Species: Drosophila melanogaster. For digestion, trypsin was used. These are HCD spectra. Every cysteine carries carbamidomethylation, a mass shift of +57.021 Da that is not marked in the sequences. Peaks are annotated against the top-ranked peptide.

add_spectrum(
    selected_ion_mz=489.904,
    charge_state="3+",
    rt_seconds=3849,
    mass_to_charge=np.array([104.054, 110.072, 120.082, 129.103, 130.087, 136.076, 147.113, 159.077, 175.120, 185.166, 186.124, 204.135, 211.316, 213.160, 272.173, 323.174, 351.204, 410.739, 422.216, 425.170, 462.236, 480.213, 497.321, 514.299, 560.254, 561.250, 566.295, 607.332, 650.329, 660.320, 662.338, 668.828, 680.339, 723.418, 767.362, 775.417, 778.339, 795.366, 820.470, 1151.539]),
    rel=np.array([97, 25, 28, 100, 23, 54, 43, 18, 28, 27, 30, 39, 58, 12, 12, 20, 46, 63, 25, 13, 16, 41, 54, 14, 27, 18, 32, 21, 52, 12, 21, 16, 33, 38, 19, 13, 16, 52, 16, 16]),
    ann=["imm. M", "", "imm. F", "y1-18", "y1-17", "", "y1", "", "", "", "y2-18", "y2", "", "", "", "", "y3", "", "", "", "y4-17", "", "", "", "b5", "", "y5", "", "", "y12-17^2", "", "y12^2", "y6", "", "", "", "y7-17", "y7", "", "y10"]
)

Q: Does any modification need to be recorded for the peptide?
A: The answer is no.

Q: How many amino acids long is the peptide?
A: Length: 13 residues.

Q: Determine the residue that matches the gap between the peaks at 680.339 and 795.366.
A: A gap of 115.027 fits aspartate (D), residue mass 115.027.

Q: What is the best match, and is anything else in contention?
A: MGKNELDNSQFGK
Match probability: 0.99
Other contenders: n/a

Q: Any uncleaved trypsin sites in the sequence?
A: Missed cleavages: 1; C-terminal to K3.

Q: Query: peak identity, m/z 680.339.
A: You are looking at y6 at m/z 680.339, which corresponds to the last 6 residues (NSQFGK), charge 1+.

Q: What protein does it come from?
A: Carnitine O-Acetyl-Transferase, isoform A (CRAT, Q9VI16), residues 200 to 212; the same sequence is also encoded elsewhere (other genes: 2).

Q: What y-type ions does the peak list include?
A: y1, y2, y3, y5, y6, y7, y10 and y12.